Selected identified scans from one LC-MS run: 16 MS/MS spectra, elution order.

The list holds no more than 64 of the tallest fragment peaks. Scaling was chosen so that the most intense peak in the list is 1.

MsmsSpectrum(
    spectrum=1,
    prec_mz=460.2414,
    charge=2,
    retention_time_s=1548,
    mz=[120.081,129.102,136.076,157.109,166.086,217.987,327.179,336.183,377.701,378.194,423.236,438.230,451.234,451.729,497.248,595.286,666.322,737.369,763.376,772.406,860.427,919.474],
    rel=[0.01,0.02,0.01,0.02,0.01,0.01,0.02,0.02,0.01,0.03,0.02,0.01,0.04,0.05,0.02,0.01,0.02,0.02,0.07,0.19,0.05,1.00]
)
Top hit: RPAGDRTF [confident]
Theoretical neutral mass: 918.4672 Da
Protein: HLA class I histocompatibility antigen, B alpha chain (HLA-B, P01889)
Residues whose order the peaks leave open: G4-D5
Assigned peaks: y1 = 166.086, y3 = 423.236, y5 = 595.286, y6 = 666.322, y7 = 763.376, b5 = 497.248, b6²⁺ = 327.179, b7²⁺ = 377.701, b7-NH3 = 737.369, precursor-H2O²⁺ = 451.234, precursor-NH3²⁺ = 451.729, precursor = 919.474, immonium F = 120.081

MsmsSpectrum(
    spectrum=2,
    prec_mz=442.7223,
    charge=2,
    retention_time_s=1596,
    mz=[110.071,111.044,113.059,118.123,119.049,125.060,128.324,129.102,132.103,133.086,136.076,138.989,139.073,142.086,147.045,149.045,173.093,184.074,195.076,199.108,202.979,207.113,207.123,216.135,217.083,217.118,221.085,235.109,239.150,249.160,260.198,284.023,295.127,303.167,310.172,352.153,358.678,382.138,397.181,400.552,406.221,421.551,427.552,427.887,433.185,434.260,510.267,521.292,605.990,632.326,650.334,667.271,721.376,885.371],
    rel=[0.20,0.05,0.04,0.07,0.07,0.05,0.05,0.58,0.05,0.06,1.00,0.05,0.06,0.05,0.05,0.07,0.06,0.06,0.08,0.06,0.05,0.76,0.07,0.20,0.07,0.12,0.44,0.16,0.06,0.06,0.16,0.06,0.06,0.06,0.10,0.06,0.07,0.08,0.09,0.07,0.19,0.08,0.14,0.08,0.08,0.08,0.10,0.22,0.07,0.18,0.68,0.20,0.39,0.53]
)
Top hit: YAESSSKL [confident]
Theoretical neutral mass: 883.4287 Da
Protein: Ankycorbin (RAI14, Q9P0K7)
Residues whose order the peaks leave open: none
Assigned peaks: y1 = 132.103, y2 = 260.198, y4 = 434.260, y5 = 521.292, y6 = 650.334, y7 = 721.376, b2 = 235.109, y6-H2O = 632.326, a2 = 207.113, int SK = 216.135, int ES = 217.083, int SSK = 303.167, immonium Y = 136.076

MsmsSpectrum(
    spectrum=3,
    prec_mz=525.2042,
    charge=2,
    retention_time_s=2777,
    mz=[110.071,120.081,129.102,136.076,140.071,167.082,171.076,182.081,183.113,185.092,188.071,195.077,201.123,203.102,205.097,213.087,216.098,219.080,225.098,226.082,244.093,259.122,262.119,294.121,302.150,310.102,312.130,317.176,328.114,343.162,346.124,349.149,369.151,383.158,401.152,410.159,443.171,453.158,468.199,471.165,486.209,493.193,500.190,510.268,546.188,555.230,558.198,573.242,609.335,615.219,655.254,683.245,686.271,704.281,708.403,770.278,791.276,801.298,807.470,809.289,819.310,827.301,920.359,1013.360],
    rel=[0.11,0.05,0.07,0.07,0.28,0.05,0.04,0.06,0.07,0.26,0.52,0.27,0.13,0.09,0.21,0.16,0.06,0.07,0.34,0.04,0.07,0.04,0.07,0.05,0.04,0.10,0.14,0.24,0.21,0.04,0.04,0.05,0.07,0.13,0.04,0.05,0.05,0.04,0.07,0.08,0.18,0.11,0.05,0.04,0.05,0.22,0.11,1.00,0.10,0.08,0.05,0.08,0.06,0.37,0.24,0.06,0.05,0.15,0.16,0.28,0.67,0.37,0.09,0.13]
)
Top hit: ETDMSHSGW [confident]
Theoretical neutral mass: 1048.3920 Da
Protein: Homeodomain-interacting protein kinase 3 (HIPK3, Q9H422)
Residues whose order the peaks leave open: none
Assigned peaks: y1 = 205.097, y2 = 262.119, y3 = 349.149, y4 = 486.209, y5 = 573.242, y6 = 704.281, y7 = 819.310, y7²⁺ = 410.159, y8 = 920.359, b3 = 346.124, y4-H2O = 468.199, y5-H2O = 555.230, y6-H2O = 686.271, y7-H2O = 801.298, y7-H2O²⁺ = 401.152, b2-H2O = 213.087, b3-H2O = 328.114, b5-H2O = 546.188, b6-H2O = 683.245, b7-H2O = 770.278, b8-H2O = 827.301, a2 = 203.102, int MS = 219.080, int SH = 225.098, int SHS-H2O = 294.121, int SHS = 312.130, int SHSG = 369.151, int MSHS = 443.171, int DMSH = 471.165, immonium H = 110.071
Looks chimeric with: NEVVVRATY [z=2] - y1 = 182.081, b2 = 244.093, b3 = 343.162, y4 = 510.268, y5 = 609.335, y6 = 708.403, y7 = 807.470

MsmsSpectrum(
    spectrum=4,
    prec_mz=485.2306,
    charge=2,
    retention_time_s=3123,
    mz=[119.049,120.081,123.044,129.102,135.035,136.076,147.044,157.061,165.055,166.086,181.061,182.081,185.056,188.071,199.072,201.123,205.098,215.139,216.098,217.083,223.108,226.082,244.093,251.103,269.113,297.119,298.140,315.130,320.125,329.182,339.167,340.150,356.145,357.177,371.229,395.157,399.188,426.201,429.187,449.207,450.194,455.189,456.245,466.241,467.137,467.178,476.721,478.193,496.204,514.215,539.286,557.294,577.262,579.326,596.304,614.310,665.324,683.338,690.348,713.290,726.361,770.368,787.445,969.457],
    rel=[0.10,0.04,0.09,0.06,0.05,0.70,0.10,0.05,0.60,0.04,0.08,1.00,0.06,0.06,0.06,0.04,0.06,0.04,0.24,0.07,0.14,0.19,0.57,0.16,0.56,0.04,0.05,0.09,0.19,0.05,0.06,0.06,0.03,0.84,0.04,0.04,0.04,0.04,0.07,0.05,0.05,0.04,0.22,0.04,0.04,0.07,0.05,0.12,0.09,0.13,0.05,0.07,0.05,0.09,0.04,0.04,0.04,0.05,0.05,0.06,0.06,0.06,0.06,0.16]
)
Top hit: NELVTGSSY [confident]
Theoretical neutral mass: 968.4451 Da
Protein: Aladin (AAAS, Q9NRG9)
Residues whose order the peaks leave open: N1-E2
Assigned peaks: y1 = 182.081, y2 = 269.113, y3 = 356.145, y5 = 514.215, y7 = 726.361, b2 = 244.093, b3 = 357.177, b4 = 456.245, b5 = 557.294, b6 = 614.310, y2-H2O = 251.103, y4-H2O = 395.157, y5-H2O = 496.204, b2-H2O = 226.082, b3-H2O = 339.167, b3-NH3 = 340.150, b5-H2O = 539.286, b6-H2O = 596.304, b7-H2O = 683.338, b8-H2O = 770.368, a2 = 216.098, a3 = 329.182, precursor-NH3²⁺ = 476.721, precursor = 969.457, int VT = 201.123, int LVTG = 371.229, immonium Y = 136.076

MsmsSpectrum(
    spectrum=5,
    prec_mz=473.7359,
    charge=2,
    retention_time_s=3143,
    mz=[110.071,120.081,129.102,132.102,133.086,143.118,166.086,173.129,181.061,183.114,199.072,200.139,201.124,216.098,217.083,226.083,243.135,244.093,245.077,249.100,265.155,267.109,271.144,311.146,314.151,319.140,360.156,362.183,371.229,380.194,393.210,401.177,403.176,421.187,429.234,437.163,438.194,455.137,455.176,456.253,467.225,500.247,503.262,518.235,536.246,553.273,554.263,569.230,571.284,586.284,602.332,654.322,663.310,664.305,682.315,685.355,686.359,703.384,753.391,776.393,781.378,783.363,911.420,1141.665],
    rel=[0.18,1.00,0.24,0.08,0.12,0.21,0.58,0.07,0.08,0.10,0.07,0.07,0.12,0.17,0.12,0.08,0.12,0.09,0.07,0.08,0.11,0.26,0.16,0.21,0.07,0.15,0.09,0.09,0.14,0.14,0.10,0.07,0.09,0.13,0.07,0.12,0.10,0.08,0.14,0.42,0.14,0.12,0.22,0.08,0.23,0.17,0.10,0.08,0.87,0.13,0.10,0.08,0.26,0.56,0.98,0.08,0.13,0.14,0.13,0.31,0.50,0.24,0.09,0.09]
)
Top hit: HEISSQVF [confident]
Theoretical neutral mass: 945.4556 Da
Protein: Sushi, von Willebrand factor type A, EGF and pentraxin domain-containing protein 1 (SVEP1, Q4LDE5)
Residues whose order the peaks leave open: H1-E2
Assigned peaks: y1 = 166.086, y2 = 265.155, y3 = 393.210, b2 = 267.109, b3 = 380.194, b4 = 467.225, b5 = 554.263, b6 = 682.315, b7 = 781.378, b2-H2O = 249.100, b3-H2O = 362.183, b5-H2O = 536.246, b6-H2O = 664.305, a6 = 654.322, a7 = 753.391, int IS-CO = 173.129, int IS-H2O = 183.114, int IS = 201.124, int SQ = 216.098, int EI = 243.135, immonium H = 110.071, immonium F = 120.081

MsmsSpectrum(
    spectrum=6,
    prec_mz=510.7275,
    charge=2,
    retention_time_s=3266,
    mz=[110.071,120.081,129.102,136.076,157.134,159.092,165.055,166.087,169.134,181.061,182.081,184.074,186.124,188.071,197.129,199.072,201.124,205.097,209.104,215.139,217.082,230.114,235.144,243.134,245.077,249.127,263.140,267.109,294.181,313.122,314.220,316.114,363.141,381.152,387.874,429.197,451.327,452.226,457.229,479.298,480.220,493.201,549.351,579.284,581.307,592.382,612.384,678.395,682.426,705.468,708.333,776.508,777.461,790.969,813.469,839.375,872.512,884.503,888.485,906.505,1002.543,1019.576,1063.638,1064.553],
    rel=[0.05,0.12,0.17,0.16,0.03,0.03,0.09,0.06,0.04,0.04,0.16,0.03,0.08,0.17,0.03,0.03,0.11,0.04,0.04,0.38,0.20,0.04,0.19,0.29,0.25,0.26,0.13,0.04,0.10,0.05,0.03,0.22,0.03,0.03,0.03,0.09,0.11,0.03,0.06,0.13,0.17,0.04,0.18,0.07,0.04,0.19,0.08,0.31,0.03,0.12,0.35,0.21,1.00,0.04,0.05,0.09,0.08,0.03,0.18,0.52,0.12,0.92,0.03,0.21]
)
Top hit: HENVVEMY [probable]
Theoretical neutral mass: 1019.4382 Da
Protein: Serine/threonine-protein kinase PAK 4 (PAK4, O96013)
Residues whose order the peaks leave open: H1-E2
Assigned peaks: y1 = 182.081, y2 = 313.122, b2 = 267.109, b3 = 381.152, b4 = 480.220, b5 = 579.284, b6 = 708.333, b7 = 839.375, b3-H2O = 363.141, a4 = 452.226, immonium H = 110.071, immonium Y = 136.076
Looks chimeric with: DEALIGKKF [z=2] - y1 = 166.087, b2 = 245.077, y2 = 294.181, b3 = 316.114, b4 = 429.197, y4 = 479.298, y5 = 592.382, y6 = 705.468, y7 = 776.508

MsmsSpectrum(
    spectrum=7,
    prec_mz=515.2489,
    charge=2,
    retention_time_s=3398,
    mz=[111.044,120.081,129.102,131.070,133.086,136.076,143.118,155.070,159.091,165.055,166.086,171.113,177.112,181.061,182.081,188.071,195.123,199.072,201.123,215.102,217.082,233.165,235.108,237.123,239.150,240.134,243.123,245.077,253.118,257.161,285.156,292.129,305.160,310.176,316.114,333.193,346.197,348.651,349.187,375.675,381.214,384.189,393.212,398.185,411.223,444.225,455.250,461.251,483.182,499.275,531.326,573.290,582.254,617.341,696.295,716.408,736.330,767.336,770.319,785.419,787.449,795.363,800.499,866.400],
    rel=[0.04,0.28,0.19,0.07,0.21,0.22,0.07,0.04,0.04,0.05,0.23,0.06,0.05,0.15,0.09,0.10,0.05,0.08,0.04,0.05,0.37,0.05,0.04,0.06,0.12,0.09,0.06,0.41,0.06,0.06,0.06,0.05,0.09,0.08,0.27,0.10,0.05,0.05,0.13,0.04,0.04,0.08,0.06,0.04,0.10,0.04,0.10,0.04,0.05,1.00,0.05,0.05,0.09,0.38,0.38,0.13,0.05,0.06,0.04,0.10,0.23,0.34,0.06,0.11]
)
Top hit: DEYQLAKY [probable]
Theoretical neutral mass: 1028.4815 Da
Protein: Telomerase protein component 1 (TEP1, Q99973)
Residues whose order the peaks leave open: D1-E2, Y3-L5
Assigned peaks: y1 = 182.081, y2 = 310.176, y3 = 381.214, y6 = 785.419, y6²⁺ = 393.212, b2 = 245.077, a2 = 217.082, immonium Y = 136.076
Looks chimeric with: TEHDVNVAF [z=2] - y1 = 166.086, y2 = 237.123, b4 = 483.182, b5 = 582.254, b6 = 696.295, b7 = 795.363, b8 = 866.400

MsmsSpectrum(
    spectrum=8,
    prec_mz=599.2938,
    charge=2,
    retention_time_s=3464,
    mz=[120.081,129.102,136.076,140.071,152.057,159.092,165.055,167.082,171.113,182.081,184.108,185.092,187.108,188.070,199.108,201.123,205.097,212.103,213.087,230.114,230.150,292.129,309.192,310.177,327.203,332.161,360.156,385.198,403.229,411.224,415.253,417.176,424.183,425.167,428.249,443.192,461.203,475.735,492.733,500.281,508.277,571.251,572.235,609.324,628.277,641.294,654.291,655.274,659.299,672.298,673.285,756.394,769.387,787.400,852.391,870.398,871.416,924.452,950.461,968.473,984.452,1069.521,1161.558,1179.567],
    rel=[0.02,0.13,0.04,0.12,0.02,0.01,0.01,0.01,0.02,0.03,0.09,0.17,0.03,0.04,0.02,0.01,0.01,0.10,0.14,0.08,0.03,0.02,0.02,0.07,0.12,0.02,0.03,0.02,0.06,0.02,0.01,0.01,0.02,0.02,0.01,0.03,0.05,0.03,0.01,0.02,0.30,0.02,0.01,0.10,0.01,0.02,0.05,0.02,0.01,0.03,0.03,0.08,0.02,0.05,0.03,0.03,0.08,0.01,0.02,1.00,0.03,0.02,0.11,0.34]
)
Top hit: QTPDFTPTKY [confident]
Theoretical neutral mass: 1196.5714 Da
Protein: Zinc fingers and homeoboxes protein 3 (ZHX3, Q9H4I2)
Residues whose order the peaks leave open: none
Assigned peaks: y1 = 182.081, y2 = 310.177, y3 = 411.224, y4 = 508.277, y5 = 609.324, y6 = 756.394, y7 = 871.416, y8 = 968.473, y9 = 1069.521, b2 = 230.114, y8-H2O = 950.461, y8-H2O²⁺ = 475.735, b2-H2O = 212.103, b2-NH3 = 213.087, b4-H2O = 424.183, b4-NH3 = 425.167, b5-H2O = 571.251, b5-NH3 = 572.235, b6-H2O = 672.298, b6-NH3 = 673.285, b8-H2O = 870.398, int TP-CO = 171.113, int TP = 199.108, int TK = 230.150, int PTK-H2O = 309.192, int PTK = 327.203, int PDF = 360.156, int TPTK = 428.249, int TPDF = 461.203, int PDFTPT = 659.299, immonium F = 120.081, immonium Y = 136.076

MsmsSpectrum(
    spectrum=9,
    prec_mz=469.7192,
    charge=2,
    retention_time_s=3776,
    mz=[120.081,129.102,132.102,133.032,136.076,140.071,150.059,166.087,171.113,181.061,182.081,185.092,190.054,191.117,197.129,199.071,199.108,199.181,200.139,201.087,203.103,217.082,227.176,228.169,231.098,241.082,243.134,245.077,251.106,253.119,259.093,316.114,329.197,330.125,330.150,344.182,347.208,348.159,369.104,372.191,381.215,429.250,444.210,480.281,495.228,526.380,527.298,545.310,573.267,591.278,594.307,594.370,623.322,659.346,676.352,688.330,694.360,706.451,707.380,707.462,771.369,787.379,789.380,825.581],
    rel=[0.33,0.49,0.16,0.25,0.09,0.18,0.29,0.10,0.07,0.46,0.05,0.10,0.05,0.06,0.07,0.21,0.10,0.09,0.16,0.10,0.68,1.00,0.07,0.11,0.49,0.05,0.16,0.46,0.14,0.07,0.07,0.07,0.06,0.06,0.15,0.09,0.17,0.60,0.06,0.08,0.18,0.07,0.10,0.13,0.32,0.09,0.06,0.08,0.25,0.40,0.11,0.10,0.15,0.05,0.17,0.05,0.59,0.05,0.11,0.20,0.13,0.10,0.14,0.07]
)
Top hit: DEAKFPTM [confident]
Theoretical neutral mass: 937.4215 Da
Protein: Protein kinase C delta type (PRKCD, Q05655)
Residues whose order the peaks leave open: D1-E2
Assigned peaks: y1 = 150.059, y2 = 251.106, y3 = 348.159, y4 = 495.228, y5 = 623.322, y6 = 694.360, b2 = 245.077, b3 = 316.114, b4 = 444.210, b5 = 591.278, b6 = 688.330, b7 = 789.380, y3-H2O = 330.150, y6-H2O = 676.352, b5-H2O = 573.267, b7-H2O = 771.369, a2 = 217.082, int PT-CO = 171.113, int PT = 199.108, int AK = 200.139, int EA = 201.087, int AKF = 347.208, immonium F = 120.081
Looks chimeric with: TELLVKAY [z=2] - y1 = 182.081, b2 = 231.098, y2 = 253.119, b3 = 344.182, y3 = 381.215, y4 = 480.281, y6 = 706.451

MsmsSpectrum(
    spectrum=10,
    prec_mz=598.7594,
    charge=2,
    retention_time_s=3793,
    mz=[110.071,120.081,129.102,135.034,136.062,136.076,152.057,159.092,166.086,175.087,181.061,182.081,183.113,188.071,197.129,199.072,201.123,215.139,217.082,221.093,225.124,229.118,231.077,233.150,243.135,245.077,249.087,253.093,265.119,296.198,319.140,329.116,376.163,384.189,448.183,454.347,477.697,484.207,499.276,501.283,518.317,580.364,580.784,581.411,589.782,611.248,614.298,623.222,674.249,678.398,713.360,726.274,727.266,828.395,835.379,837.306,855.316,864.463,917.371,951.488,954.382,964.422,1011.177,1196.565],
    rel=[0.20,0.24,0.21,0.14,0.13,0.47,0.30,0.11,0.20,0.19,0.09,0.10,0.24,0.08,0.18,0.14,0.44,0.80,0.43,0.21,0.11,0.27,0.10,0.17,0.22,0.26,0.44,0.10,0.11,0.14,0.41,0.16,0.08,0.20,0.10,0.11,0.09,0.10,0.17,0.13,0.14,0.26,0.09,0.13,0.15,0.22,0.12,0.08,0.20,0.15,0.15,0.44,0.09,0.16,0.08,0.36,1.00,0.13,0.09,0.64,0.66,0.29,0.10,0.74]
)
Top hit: ELVEDYEHY [confident]
Theoretical neutral mass: 1195.5033 Da
Protein: Probable ATP-dependent RNA helicase DDX20 (DDX20, Q9UHI6)
Residues whose order the peaks leave open: E1-L2
Assigned peaks: y1 = 182.081, y2 = 319.140, y3 = 448.183, y4 = 611.248, y5 = 726.274, y6 = 855.316, y7 = 954.382, y7²⁺ = 477.697, b2 = 243.135, y6-H2O = 837.306, b2-H2O = 225.124, a2 = 215.139, immonium H = 110.071, immonium Y = 136.076

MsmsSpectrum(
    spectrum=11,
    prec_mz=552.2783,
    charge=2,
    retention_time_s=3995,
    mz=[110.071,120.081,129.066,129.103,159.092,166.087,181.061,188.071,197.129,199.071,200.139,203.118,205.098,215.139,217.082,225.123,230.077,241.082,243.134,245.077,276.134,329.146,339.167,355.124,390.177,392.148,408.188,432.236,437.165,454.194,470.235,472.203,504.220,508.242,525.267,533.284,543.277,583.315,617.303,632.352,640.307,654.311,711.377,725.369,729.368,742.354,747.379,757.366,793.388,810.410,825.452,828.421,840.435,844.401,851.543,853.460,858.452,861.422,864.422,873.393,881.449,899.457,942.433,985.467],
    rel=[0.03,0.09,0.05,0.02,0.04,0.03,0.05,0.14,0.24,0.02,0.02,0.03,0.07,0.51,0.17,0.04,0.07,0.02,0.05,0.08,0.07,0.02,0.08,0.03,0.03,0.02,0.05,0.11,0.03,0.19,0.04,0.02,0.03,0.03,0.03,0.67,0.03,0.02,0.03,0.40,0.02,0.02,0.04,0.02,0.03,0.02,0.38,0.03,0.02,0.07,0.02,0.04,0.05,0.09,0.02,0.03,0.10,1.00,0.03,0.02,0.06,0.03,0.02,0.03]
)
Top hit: EINDVTRAW [confident]
Theoretical neutral mass: 1102.5407 Da
Protein: Stomatin-like protein 1 (STOML1, Q9UBI4)
Residues whose order the peaks leave open: E1-I2
Assigned peaks: y1 = 205.098, y2 = 276.134, y3 = 432.236, y4 = 533.284, y5 = 632.352, y6 = 747.379, y7 = 861.422, b2 = 243.134, b4 = 472.203, b7 = 828.421, b8 = 899.457, y6-H2O = 729.368, y7-NH3 = 844.401, b2-H2O = 225.123, b3-H2O = 339.167, b4-H2O = 454.194, b6-H2O = 654.311, b7-H2O = 810.410, b8-H2O = 881.449, a2 = 215.139, precursor-H2O²⁺ = 543.277, int ND = 230.077, int NDV = 329.146, immonium W = 159.092

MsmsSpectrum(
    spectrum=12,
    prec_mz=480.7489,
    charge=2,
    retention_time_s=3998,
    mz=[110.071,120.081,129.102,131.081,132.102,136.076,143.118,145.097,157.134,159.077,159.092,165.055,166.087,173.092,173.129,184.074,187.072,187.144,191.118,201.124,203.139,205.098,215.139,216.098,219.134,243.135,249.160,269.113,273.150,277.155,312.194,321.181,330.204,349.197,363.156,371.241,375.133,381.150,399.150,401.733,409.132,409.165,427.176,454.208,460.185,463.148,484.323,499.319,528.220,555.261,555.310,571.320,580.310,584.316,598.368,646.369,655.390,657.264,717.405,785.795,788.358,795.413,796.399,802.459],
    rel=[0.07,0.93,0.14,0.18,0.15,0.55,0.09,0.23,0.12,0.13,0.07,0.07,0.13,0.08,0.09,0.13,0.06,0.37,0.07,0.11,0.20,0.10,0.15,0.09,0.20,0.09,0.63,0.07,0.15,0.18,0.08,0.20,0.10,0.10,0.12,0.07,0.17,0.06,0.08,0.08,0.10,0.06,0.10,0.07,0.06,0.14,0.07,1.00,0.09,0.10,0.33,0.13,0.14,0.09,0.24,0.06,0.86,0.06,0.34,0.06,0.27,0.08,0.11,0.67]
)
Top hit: NEARLPNF [probable]
Theoretical neutral mass: 959.4825 Da
Protein: GTPase-activating protein and VPS9 domain-containing protein 1 (GAPVD1, Q14C86)
Residues whose order the peaks leave open: N1-E2, R4-L5, P6-N7
Assigned peaks: y1 = 166.087, y5 = 646.369, y6 = 717.405, b5 = 584.316, b7 = 795.413, b4-NH3 = 454.208, a2 = 216.098, immonium F = 120.081
Looks chimeric with: SAFGNLRPV [z=2] - b2 = 159.077, y2 = 215.139, y3 = 371.241, y4 = 484.323, y5 = 598.368, y6 = 655.390, y7 = 802.459

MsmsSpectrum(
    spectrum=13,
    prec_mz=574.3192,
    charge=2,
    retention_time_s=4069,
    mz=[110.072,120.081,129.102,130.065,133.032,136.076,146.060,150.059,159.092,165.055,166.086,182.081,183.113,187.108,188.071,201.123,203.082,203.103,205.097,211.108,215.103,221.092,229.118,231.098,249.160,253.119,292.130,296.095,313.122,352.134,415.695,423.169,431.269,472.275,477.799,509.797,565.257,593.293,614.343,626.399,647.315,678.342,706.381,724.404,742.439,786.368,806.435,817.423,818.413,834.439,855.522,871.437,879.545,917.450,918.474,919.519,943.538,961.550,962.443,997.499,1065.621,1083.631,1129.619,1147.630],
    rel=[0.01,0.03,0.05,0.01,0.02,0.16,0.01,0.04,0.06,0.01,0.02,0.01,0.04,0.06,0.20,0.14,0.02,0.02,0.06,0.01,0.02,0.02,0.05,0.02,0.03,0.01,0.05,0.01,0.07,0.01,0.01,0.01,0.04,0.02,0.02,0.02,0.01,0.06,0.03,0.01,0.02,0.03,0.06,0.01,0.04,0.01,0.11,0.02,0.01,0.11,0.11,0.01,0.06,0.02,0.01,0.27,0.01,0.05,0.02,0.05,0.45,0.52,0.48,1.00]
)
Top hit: EVLKRLGM(ox)W [confident]
Theoretical neutral mass: 1146.6220 Da
Protein: Methylenetetrahydrofolate reductase (NADPH) (MTHFR, P42898)
Residues whose order the peaks leave open: L6-G7
Assigned peaks: y1 = 205.097, y2 = 352.134, y5 = 678.342, y6 = 806.435, y7 = 919.519, y8²⁺ = 509.797, b2 = 229.118, b5 = 626.399, b8 = 943.538, b8²⁺ = 472.275, y5-CH4SO = 614.343, y6-CH4SO = 742.439, y7-CH4SO = 855.522, y8-CH4SO²⁺ = 477.799, b2-H2O = 211.108, b8-CH4SO = 879.545, a2 = 201.123, precursor = 1147.630, immonium W = 159.092

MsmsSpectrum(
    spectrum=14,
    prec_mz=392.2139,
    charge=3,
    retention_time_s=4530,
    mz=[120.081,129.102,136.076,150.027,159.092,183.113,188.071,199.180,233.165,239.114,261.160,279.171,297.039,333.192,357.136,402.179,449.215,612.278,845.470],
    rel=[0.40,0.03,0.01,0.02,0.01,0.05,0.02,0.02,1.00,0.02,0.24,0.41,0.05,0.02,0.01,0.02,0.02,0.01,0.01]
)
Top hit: EVTHYLVKW [probable]
Theoretical neutral mass: 1173.6182 Da
Protein: Chromodomain-helicase-DNA-binding protein 6 (CHD6, Q8TD26)
Residues whose order the peaks leave open: E1-T3, H4-V7, K8-W9
Assigned peaks: y2 = 333.192, y6 = 845.470, b4-H2O = 449.215, b5-H2O = 612.278, immonium Y = 136.076, immonium W = 159.092

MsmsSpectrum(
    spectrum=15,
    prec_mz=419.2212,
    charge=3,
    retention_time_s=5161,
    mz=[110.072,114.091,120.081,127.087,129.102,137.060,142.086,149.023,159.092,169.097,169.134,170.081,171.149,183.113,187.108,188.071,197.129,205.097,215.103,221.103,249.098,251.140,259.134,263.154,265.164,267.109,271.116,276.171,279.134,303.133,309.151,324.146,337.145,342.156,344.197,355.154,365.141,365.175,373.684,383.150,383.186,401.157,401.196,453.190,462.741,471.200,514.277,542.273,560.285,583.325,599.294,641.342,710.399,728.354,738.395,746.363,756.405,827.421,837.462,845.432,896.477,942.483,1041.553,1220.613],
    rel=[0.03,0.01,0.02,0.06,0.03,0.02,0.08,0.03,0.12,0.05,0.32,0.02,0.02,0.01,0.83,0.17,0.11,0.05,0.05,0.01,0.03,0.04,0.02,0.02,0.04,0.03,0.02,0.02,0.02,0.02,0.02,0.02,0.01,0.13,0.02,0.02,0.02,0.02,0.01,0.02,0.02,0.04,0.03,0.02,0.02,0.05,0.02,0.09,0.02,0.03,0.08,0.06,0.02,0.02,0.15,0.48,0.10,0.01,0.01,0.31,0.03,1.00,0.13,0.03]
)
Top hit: DVVPVFKEHW [confident]
Theoretical neutral mass: 1254.6397 Da
Protein: Aminoacylase-1 (ACY1, Q03154)
Residues whose order the peaks leave open: D1-V2
Assigned peaks: y1 = 205.097, y2 = 342.156, y3 = 471.200, y4 = 599.294, y5 = 746.363, y5²⁺ = 373.684, y6 = 845.432, y7 = 942.483, y8 = 1041.553, b2 = 215.103, y2-H2O = 324.146, y3-H2O = 453.190, y5-H2O = 728.354, y5-NH3²⁺ = 365.175, y6-H2O = 827.421, y7-H2O²⁺ = 462.741, a2 = 187.108, int VP-CO = 169.134, int VP = 197.129, int EH-H2O = 249.098, int EH = 267.109, int FK = 276.171, int PVF = 344.197, int FKEH = 542.273, int PVFKEH = 738.395, immonium H = 110.072, immonium F = 120.081, immonium W = 159.092

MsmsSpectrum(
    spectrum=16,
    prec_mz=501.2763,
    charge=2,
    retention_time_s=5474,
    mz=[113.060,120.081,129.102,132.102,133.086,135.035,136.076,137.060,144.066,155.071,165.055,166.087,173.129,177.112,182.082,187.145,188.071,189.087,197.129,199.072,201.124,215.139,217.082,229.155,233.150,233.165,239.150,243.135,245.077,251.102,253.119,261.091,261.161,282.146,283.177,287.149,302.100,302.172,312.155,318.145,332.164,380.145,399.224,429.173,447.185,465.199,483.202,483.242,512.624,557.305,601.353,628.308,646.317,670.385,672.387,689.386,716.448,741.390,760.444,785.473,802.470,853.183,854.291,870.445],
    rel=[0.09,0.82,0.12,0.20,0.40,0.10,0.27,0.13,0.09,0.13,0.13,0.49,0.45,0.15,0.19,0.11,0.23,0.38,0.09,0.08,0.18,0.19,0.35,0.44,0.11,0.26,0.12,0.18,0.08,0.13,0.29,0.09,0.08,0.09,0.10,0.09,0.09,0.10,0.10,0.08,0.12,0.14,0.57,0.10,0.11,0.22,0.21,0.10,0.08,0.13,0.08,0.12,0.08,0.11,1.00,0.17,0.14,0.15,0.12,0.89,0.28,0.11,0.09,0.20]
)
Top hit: DTIARLPCL [confident]
Theoretical neutral mass: 1000.5376 Da
Residues whose order the peaks leave open: D1-T2, P7-C8
Assigned peaks: y1 = 132.102, y3 = 332.164, y5 = 601.353, y6 = 672.387, y7 = 785.473, b2 = 217.082, b5 = 557.305, b6 = 670.385, b8 = 870.445, b2-H2O = 199.072, b3-H2O = 312.155, a2 = 189.087, a3 = 302.172

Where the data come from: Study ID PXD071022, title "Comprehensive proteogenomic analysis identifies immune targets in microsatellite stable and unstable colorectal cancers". Sample organism: Homo sapiens. Conditions of this sample: material: primary tumor tissue (large intestine); clinical group: colorectal adenocarcinoma; extract: HLA class I peptides (W6/32 immunoprecipitation). The workflow contained no protease digestion step. The measurements were made on Orbitrap Ascend.